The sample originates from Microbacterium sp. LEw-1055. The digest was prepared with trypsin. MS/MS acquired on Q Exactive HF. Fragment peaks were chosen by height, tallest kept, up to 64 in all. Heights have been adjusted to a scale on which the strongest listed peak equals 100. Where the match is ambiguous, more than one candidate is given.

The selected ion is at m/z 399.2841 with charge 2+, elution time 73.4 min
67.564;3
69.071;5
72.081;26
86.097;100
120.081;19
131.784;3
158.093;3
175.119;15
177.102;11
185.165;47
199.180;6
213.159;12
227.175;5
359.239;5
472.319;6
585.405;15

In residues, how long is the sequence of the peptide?
7 residues long.

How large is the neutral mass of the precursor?
The neutral mass is 796.554 Da, from (m/z − 1.00728) × 2.

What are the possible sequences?
IVLLLAR, very high

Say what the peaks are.
m/z 72.081: imm V
m/z 86.097: imm L/I
m/z 158.093: y1-NH3
m/z 175.119: y1
m/z 185.165: a2
m/z 199.180: int. LL-CO
m/z 213.159: b2
m/z 227.175: int. LL
m/z 359.239: y3
m/z 472.319: y4
m/z 585.405: y5

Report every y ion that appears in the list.
y1, y3, y4 and y5.